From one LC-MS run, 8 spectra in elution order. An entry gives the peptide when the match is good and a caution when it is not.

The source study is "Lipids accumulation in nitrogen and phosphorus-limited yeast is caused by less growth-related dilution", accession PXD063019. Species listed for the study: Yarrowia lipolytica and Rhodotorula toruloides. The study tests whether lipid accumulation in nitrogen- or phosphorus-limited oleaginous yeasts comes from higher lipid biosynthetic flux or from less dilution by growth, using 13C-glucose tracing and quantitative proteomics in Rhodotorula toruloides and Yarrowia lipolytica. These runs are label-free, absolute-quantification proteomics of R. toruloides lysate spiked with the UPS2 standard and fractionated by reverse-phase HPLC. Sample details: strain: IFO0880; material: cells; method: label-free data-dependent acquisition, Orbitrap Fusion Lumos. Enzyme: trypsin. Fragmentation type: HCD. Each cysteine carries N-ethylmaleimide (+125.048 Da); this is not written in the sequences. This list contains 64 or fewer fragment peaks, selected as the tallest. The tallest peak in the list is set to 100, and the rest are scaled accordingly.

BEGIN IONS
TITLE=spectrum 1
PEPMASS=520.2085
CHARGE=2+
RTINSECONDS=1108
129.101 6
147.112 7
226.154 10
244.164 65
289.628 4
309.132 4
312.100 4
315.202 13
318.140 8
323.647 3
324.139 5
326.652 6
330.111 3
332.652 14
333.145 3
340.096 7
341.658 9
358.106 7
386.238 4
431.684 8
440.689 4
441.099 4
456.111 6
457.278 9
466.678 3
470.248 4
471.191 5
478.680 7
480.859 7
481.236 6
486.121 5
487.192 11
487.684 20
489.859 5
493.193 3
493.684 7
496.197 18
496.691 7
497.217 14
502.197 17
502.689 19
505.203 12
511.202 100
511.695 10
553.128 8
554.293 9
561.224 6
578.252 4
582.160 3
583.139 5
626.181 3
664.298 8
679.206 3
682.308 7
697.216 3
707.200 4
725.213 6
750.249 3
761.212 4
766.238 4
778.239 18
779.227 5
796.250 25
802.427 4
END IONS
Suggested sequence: unknown

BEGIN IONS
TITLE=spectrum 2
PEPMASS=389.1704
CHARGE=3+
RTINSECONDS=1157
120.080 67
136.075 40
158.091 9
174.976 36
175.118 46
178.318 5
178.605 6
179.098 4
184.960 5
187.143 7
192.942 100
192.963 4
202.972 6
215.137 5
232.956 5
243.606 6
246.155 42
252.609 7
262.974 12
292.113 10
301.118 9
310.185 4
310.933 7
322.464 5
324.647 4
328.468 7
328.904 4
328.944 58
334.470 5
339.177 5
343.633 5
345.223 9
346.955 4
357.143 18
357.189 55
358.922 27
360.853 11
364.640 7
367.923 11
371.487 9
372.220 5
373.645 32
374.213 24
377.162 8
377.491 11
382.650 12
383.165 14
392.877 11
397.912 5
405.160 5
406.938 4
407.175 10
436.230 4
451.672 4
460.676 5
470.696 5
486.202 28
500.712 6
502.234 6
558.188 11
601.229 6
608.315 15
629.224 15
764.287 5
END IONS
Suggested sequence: FDRDAYQAR and an aluminium ion in place of three protons (+23.958 Da), position not fixed by the fragments, 0.90
Annotated peaks: Imm-F at 120.08; Imm-Y at 136.08; y1-17 at 158.09; y1 at 175.12; y3-17^2 at 179.10; y2 at 246.16; y3-17 at 357.19; y3 at 374.21; p-18^3 at 383.17; b7-18^2 at 451.67; b7^2 at 460.68; y8-18^2 at 500.71; b4 at 558.19; a5 at 601.23; y5 at 608.32; b5 at 629.22

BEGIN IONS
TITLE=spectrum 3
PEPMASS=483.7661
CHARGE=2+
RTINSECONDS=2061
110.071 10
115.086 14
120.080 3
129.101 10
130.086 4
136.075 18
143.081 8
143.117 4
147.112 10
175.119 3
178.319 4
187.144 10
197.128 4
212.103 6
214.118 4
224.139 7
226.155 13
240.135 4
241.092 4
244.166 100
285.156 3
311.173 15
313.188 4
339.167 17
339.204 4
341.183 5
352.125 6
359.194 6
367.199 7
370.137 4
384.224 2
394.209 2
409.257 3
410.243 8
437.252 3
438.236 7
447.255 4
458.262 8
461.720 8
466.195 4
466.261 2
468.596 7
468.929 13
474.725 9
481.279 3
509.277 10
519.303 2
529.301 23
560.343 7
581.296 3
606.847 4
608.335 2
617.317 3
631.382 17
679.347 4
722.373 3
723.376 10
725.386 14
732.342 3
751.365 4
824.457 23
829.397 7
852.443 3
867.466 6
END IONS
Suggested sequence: AAVN(-nh3)VAVDPK, 0.75
Annotated peaks: a2 at 115.09; y1-18 at 129.10; y1-17 at 130.09; b2 at 143.08; y1 at 147.11; b3-18 at 224.14; y2-18 at 226.16; y2 at 244.17; a4 at 311.17; b4 at 339.17; y3-18 at 341.18; y3 at 359.19; internal AVN(-nh3)V at 367.20; a5 at 410.24; b5 at 438.24; y4 at 458.26; a6 at 481.28; b6 at 509.28; y5 at 529.30; b7 at 608.34; b8 at 723.38; y7 at 725.39; y8 at 824.46

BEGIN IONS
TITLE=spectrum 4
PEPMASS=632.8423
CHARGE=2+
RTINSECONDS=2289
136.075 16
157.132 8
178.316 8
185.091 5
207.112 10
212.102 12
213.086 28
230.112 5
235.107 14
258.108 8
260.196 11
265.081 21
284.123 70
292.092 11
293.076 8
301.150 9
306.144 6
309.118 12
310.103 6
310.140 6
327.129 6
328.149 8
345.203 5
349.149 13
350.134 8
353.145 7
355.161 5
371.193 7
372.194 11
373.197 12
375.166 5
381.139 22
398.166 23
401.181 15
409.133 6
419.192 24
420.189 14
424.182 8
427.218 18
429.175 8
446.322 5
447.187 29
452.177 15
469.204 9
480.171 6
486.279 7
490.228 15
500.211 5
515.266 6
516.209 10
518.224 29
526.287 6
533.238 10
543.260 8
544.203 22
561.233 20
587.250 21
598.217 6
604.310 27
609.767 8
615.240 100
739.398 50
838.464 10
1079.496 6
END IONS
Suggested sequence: PTEVVPPTPEAK, 0.45
Annotated peaks: b3-18 at 310.14; b3 at 328.15; b4 at 427.22; b5 at 526.29; y7 at 739.40; y8 at 838.46

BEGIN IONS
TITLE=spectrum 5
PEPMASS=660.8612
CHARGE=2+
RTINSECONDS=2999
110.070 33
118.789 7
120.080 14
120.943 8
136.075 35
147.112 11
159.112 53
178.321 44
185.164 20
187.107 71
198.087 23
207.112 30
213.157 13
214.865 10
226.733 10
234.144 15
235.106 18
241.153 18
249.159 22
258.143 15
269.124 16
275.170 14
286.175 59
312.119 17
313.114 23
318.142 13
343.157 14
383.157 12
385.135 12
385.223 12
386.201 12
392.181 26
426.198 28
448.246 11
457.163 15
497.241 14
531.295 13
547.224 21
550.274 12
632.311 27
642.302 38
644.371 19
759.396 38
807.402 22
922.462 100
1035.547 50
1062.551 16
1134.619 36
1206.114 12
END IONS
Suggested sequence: SVVLYDIQQQK, 0.99
Cleavages seen: 8 of 10
Residues the ladder does not order: S1-V2
Annotated peaks: Imm-Y at 136.08; y1 at 147.11; a2 at 159.11; internal VL-28 at 185.16; b2 at 187.11; internal VL at 213.16; y2-17 at 258.14; y2 at 275.17; b3 at 286.18; y3-17 at 386.20; internal LYD at 392.18; y4 at 531.30; y5 at 644.37; y6 at 759.40; y7 at 922.46; y8 at 1035.55; y9 at 1134.62

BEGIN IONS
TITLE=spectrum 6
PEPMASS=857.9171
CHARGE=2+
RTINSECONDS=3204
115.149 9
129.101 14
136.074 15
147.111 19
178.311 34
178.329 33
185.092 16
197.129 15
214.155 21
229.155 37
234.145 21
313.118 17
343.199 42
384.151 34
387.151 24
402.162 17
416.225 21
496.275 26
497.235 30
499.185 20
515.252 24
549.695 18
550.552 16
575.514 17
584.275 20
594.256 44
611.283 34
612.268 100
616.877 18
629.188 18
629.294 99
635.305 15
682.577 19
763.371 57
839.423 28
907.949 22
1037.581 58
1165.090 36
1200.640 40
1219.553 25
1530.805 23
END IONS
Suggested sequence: PSSDQYGGSGLGLYVSK, 0.90
Cleavages seen: 7 of 16
Residues the ladder does not order: P1-S2, S3-D4, G7-L13, Y14-V15
Annotated peaks: y1-18 at 129.10; Imm-Y at 136.07; y1 at 147.11; b2 at 185.09; y2 at 234.15; b4 at 387.15; y4 at 496.28; y11 at 1037.58; y12 at 1200.64; b13 at 1219.55

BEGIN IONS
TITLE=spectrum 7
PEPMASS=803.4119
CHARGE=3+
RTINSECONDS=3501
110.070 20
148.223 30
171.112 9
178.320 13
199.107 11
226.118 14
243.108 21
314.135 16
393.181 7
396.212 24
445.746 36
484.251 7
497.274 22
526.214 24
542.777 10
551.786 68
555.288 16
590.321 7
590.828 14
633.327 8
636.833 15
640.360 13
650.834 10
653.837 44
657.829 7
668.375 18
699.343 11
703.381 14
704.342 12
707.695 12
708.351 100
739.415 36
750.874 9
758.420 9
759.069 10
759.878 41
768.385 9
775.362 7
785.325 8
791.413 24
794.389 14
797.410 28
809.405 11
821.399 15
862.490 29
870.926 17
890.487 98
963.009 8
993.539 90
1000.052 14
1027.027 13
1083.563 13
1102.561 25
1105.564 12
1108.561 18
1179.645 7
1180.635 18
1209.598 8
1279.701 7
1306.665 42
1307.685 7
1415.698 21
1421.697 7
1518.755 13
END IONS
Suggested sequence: TPTTRPHVPDPTDPEVLAQLHS, 0.99
Cleavages seen: 14 of 21
Residues the ladder does not order: T1-P2, T3-H7, P14-E15, H21-S22
Annotated peaks: Imm-H at 110.07; a2 at 171.11; b2 at 199.11; y2 at 243.11; internal DPT at 314.14; b7^2 at 396.21; b8^2 at 445.75; y4 at 484.25; y9^2 at 497.27; internal PDPTD at 526.21; b10-18^2 at 542.78; b10^2 at 551.79; y5 at 555.29; b12^2 at 650.83; y12^2 at 653.84; y6 at 668.38; b13-18^2 at 699.34; b13^2 at 708.35; y14-18^2 at 750.87; y14^2 at 759.88; b7 at 791.41; p-18^3 at 797.41; y15^2 at 809.41; b15^2 at 821.40; a8 at 862.49; b16^2 at 870.93; b8 at 890.49; y9 at 993.54; b19^2 at 1027.03; b20^2 at 1083.56; b10 at 1102.56; y20^2 at 1105.56; y10 at 1108.56; y11 at 1209.60; y12 at 1306.67; b13 at 1415.70; y13 at 1421.70; y14 at 1518.76

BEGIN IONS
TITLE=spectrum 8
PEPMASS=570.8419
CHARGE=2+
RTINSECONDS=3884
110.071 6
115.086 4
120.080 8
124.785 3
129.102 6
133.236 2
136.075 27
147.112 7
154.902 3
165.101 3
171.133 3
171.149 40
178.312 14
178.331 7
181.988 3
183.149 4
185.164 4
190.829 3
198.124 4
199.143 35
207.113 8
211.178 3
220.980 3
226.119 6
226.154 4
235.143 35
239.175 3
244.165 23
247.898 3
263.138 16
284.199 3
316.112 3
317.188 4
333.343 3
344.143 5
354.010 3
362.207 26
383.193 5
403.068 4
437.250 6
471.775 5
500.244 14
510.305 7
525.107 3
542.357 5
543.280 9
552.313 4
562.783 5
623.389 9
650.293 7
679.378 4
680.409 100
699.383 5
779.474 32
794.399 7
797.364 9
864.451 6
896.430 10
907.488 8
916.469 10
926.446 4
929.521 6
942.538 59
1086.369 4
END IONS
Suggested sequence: VVYVGIH(ox)IPK, 0.75
Annotated peaks: Imm-H at 110.07; y1-18 at 129.10; Imm-Y at 136.08; y1 at 147.11; a2 at 171.15; b2 at 199.14; y2-18 at 226.15; internal VY-28 at 235.14; y2 at 244.17; internal VY at 263.14; b3 at 362.21; internal GIH(ox)I at 437.25; y8^2 at 471.78; y4 at 510.31; y5 at 623.39; y6 at 680.41; y7 at 779.47; y8 at 942.54